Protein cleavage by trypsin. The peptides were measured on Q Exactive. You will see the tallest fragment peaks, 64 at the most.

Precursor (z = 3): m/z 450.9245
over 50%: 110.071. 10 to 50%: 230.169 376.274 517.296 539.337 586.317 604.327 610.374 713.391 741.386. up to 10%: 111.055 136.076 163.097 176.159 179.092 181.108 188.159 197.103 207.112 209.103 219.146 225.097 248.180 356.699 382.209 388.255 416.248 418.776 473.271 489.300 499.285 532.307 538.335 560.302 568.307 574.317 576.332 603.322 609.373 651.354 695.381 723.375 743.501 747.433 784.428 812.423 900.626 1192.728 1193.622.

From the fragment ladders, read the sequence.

Precursor (3+) at m/z 450.9245: neutral mass 1349.752 Da.

y ladder, starting at 19.018 for water plus a proton, read from the C-terminus:
y1 376.274: +357.256 = K(+229.16)
y2 539.337: +163.063 = Y
y3 610.374: +71.037 = A
y4 747.433: +137.059 = H
Last y ion to MH+: 603.33 = a stretch of undetermined residues

Here is the b series, read from the N-terminus and starting from a proton (1.007):
b1 416.248: +415.241 = W with the terminal +229.16
b2 517.296: +101.048 = T
b3 604.327: +87.031 = S
b4 741.386: +137.059 = H
b5 812.423: +71.037 = A
End of the b ladder to MH+ - H2O: 520.33 = a mass that would fit K(+229.16) + Y

Peptide match [TMT6plex]-WTSHAYK[TMT6plex]; calc. mass 1349.750 Da.

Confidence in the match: 0.99
What each peak is: 376.274 -> y(1) | 539.337 -> y(2) | 610.374 -> y(3) | 747.433 -> y(4) | 416.248 -> b(1) | 517.296 -> b(2) | 604.327 -> b(3) | 741.386 -> b(4) | 812.423 -> b(5) | 499.285 -> b(2)-H2O | 586.317 -> b(3)-H2O | 723.375 -> b(4)-H2O | 388.255 -> a(1) | 489.300 -> a(2) | 576.332 -> a(3) | 713.391 -> a(4) | 784.428 -> a(5) | 181.108 -> int. HA-CO | 197.103 -> int. SH-CO | 209.103 -> int. HA | 225.097 -> int. SH | 110.071 -> H immonium | 136.076 -> Y immonium | 230.169 -> intact tag